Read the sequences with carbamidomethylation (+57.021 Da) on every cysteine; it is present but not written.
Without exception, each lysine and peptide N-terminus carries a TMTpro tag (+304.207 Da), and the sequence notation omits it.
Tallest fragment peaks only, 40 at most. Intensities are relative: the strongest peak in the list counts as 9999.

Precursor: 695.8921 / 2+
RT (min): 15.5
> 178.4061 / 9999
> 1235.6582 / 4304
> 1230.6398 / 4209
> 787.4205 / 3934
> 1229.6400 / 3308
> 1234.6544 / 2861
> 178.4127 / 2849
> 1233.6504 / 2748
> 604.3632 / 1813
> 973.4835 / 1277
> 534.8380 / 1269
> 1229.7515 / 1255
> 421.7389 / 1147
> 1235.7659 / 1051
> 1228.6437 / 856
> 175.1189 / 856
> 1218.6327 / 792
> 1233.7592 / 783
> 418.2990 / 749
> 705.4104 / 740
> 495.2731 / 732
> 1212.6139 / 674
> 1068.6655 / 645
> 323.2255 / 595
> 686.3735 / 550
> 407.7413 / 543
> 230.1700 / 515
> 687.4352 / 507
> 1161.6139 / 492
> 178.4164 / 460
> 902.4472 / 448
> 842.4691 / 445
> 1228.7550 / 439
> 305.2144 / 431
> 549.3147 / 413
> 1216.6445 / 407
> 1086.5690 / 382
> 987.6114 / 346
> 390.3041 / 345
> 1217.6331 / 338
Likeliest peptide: LADTHFVQR [0.99]
Modifications: only the fixed ones; Monoisotopic mass: 1389.7689 Da; Share of listed intensity explained: 25%; Protein: DNA-directed RNA polymerase III subunit RPC3 (POLR3C, Q9BUI4); Location: 151-159; Observed mass: 1389.770 Da; Order taken from the database: V7-Q8
What each peak is: 175.1189 is y1; 305.2144 is cleaved tag; 390.3041 is a1; 418.2990 is b1; 421.7389 is b5++; 495.2731 is b6++; 549.3147 is y4; 604.3632 is b3; 686.3735 is y5; 705.4104 is b4; 787.4205 is y6; 842.4691 is b5; 902.4472 is y7; 973.4835 is y8

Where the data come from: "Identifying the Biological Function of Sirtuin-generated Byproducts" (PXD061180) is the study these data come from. The sample was prepared from Homo sapiens. Experimental condition: strain: HCT116; material: cell lysate; extract: soluble fraction after 48-58 °C heat gradient; multiplexed treatments: water control, O-acetyl-ADP-ribose, ADP-ribose, nicotinamide, NAD, AMP (1 mM each). Protein cleavage by trypsin. Data were collected with HCD fragmentation on Orbitrap Fusion Lumos.